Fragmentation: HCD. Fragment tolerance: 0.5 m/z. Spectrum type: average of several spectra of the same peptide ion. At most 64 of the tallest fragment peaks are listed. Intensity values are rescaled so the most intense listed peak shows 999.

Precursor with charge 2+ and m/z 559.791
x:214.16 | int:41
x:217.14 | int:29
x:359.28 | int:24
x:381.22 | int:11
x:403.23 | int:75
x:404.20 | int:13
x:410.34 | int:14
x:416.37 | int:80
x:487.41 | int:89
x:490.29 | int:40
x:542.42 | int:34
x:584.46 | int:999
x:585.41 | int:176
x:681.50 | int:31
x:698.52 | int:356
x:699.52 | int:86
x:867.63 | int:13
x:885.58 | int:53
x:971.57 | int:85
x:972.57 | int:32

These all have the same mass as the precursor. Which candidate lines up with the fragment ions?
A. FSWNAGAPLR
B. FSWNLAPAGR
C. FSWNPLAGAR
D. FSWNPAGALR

FSWNPAGALR, option D.

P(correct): 99%
Assigned peaks: y(3) = 359.28; y(4) = 416.37; y(5) = 487.41; y(6) = 584.46; y(7) = 698.52; y(9) = 971.57; y(7)-NH3 = 681.50; y(8)-NH3 = 867.63; b(2)-H2O = 217.14; b(3)-H2O = 403.23; b(3)-H2O isotope = 404.20; y(6) isotope = 585.41; y(7) isotope = 699.52; y(9) isotope = 972.57